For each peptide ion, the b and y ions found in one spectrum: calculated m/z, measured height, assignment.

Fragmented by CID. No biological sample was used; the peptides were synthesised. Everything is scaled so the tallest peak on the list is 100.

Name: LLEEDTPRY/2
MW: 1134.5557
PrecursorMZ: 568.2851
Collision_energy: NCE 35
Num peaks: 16
227.18 29 b2
338.18 3 y2
356.22 12 b3
435.24 47 y3
455.20 12 y7(2+)
477.75 8 b8(2+)
485.26 10 b4
511.74 6 y8(2+)
536.28 23 y4
600.29 11 b5
651.31 27 y5
701.34 15 b6
780.35 41 y6
909.39 100 y7
954.49 3 b8
1022.48 4 y8

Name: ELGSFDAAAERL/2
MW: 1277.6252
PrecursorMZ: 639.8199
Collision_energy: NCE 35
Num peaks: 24
243.13 6 b2
288.20 27 y2
300.16 2 b3
387.19 5 b4
417.25 42 y3
446.73 4 y8(2+)
488.28 100 y4
490.25 8 y9(2+)
518.76 10 y10(2+)
534.26 7 b5
559.32 78 y5
574.27 59 b11(2+)
575.30 28 y11(2+)
630.36 72 y6
649.28 2 b6
720.32 6 b7
745.38 85 y7
791.36 11 b8
862.39 6 b9
892.45 48 y8
979.48 10 y9
991.44 6 b10
1036.51 44 y10
1147.54 2 b11

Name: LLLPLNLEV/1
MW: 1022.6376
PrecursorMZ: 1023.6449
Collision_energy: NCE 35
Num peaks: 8
437.31 3 b4
474.26 1 y4
550.40 9 b5
664.44 20 b6
684.39 100 y6
777.52 32 b7
797.48 27 y7
906.57 35 b8

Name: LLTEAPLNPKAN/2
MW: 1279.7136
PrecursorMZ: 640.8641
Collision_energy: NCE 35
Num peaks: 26
204.10 1 y2
227.18 8 b2
328.22 5 b3
332.19 12 y3
377.22 3 y7(2+)
412.73 26 y8(2+)
429.25 38 y4
457.27 5 b4
477.26 8 y9(2+)
527.78 22 y10(2+)
528.30 35 b5
539.32 13 b10(2+)
543.29 14 y5
574.84 8 b11(2+)
584.32 18 y11(2+)
625.36 8 b6
656.37 5 y6
738.44 9 b7
753.43 100 y7
824.46 32 y8
852.48 23 b8
953.51 11 y9
1054.55 16 y10
1077.63 4 b10
1148.67 2 b11
1167.64 1 y11

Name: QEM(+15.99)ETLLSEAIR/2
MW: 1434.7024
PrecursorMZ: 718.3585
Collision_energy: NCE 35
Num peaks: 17
288.20 12 y2
359.24 24 y3
405.14 8 b3
488.28 28 y4
516.29 8 y9(2+)
534.19 4 b4
575.31 100 y5
589.81 4 y10(2+)
654.33 16 y11(2+)
688.40 84 y6
801.48 32 y7
861.40 12 b7
902.53 16 y8
948.43 4 b8
1031.57 12 y9
1077.48 8 b9
1178.61 12 y10

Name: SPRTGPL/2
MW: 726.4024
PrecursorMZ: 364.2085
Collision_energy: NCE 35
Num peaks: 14
132.10 1 y1
185.09 6 b2
229.15 40 y2
250.13 2 b5(2+)
286.18 9 y3
298.66 83 b6(2+)
320.69 48 y6(2+)
341.19 100 b3
387.22 13 y4
442.24 10 b4
499.26 45 b5
543.32 21 y5
596.32 2 b6
640.38 5 y6

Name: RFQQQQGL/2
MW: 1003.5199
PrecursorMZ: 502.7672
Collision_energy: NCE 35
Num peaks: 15
189.12 29 y2
280.65 2 b4(2+)
304.18 7 b2
317.18 20 y3
344.68 7 b5(2+)
408.71 37 b6(2+)
432.24 32 b3
437.22 100 b7(2+)
445.24 21 y4
560.29 33 b4
573.30 17 y5
688.35 41 b5
701.36 5 y6
816.41 61 b6
873.43 12 b7

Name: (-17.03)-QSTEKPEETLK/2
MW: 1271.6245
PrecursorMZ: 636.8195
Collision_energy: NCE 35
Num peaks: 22
260.20 2 y2
300.12 2 b3
310.17 1 y5(2+)
361.24 6 y3
422.74 6 y7(2+)
429.16 2 b4
487.26 1 y8(2+)
490.29 9 y4
507.22 2 b9(2+)
537.79 4 y9(2+)
557.26 3 b5
563.77 2 b10(2+)
581.30 1 y10(2+)
619.33 13 y5
654.31 1 b6
716.38 100 y6
783.35 5 b7
844.48 13 y7
912.39 5 b8
973.52 2 y8
1013.44 4 b9
1126.53 6 b10

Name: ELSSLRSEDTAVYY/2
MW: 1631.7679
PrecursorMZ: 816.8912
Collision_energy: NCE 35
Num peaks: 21
345.14 37 y2
387.21 1 b7(2+)
444.21 3 y3
515.25 2 y4
595.29 13 b11(2+)
616.30 1 y5
644.82 49 b12(2+)
652.31 3 y11(2+)
686.38 6 b6
695.83 2 y12(2+)
726.35 84 b13(2+)
731.32 2 y6
752.37 2 y13(2+)
773.42 5 b7
902.46 5 b8
947.40 2 y8
1017.48 5 b9
1103.50 2 y9
1118.53 7 b10
1189.57 17 b11
1288.64 100 b12

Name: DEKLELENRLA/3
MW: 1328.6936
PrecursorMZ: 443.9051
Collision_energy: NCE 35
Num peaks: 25
187.09 2 b3(2+)
203.14 3 y2
237.15 4 y4(2+)
243.63 7 b4(2+)
245.08 20 b2
301.67 8 y5(2+)
308.15 9 b5(2+)
358.21 34 y6(2+)
359.24 9 y3
364.69 34 b6(2+)
373.17 4 b3
422.73 2 y7(2+)
429.22 30 b7(2+)
473.28 100 y4
479.27 3 y8(2+)
486.26 9 b4
543.32 59 y9(2+)
564.29 19 b9(2+)
602.33 52 y5
607.84 2 y10(2+)
615.30 48 b5
620.83 24 b10(2+)
715.41 7 y6
728.38 23 b6
857.43 2 b7

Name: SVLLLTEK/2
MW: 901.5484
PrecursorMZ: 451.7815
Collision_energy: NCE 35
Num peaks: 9
187.11 28 b2
300.19 10 b3
358.73 8 y6(2+)
377.20 8 y3
413.28 7 b4
490.29 11 y4
526.36 5 b5
603.37 20 y5
716.46 100 y6

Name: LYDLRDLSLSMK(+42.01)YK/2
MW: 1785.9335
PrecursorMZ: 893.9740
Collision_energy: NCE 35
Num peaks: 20
310.18 5 y2
392.18 1 b3
480.28 6 y3
611.32 5 y4
661.37 2 b5
698.35 100 y5
739.39 1 b12(2+)
755.90 7 y12(2+)
776.39 10 b6
811.44 4 y6
837.43 1 y13(2+)
898.47 1 y7
976.51 4 b8
1011.55 6 y8
1089.59 11 b9
1126.58 4 y9
1176.63 5 b10
1307.67 7 b11
1477.77 14 b12
1640.84 6 b13

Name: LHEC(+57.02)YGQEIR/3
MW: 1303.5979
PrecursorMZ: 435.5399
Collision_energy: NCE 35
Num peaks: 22
175.12 10 y1
251.15 5 b2
270.62 2 b4(2+)
273.16 14 y4(2+)
288.20 29 y2
301.67 20 y5(2+)
352.15 29 b5(2+)
380.66 53 b6(2+)
383.20 7 y6(2+)
417.25 100 y3
444.69 24 b7(2+)
463.21 2 y7(2+)
509.21 37 b8(2+)
527.73 5 y8(2+)
540.22 28 b4
545.30 61 y4
565.75 10 b9(2+)
602.33 40 y5
703.29 28 b5
760.31 14 b6
888.37 3 b7
1017.41 1 b8